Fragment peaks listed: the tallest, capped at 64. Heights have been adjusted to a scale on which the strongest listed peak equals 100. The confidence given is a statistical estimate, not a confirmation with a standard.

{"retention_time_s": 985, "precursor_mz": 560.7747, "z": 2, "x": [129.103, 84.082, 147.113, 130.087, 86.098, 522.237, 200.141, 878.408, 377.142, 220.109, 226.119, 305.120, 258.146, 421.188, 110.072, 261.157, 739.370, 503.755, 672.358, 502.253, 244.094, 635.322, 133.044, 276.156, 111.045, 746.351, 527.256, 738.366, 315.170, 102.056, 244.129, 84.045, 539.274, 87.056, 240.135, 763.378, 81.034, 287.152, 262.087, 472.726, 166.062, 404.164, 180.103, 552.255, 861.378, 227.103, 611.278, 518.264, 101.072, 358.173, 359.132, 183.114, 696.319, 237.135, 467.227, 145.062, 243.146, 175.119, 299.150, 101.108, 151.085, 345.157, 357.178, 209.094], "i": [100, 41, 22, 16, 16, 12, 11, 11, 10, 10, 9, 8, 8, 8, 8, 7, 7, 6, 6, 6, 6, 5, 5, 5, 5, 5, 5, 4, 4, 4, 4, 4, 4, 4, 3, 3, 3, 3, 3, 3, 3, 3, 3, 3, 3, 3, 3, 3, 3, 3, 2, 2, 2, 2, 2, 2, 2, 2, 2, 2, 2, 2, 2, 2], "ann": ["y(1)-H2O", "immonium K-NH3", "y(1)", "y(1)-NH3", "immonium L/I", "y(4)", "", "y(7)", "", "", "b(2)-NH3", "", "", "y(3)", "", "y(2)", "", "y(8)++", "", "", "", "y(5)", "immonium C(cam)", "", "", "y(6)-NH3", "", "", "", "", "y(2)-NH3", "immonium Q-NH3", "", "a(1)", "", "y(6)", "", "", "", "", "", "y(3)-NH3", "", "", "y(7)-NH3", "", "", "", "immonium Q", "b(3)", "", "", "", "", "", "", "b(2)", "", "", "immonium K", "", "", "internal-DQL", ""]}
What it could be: {"[Carbamyl]-AKDQLTC[Carbamidomethyl]NK": "99%"}
Mods: carbamylation on the N-terminus and carbamidomethylation on C7; Formula: C44H77N15O17S; Theoretical neutral mass: 1119.5343 Da; Error: +0.5 ppm; Bonds covered: 8 of 8; Protein match: Complement C3 (C3, P01024); Location: 1352-1360; Observed mass: 1119.535 Da; Residues whose order the peaks leave open: none

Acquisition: Biological source: Homo sapiens. Recorded for this sample: material: lung tissue; clinical group: adjacent non-tumor lung; method: label-free LC-MS/MS, Q Exactive, basic reversed-phase fractionation; fraction: bRPLC fraction 10. Peptides were generated by digestion with trypsin. Fragmented using HCD.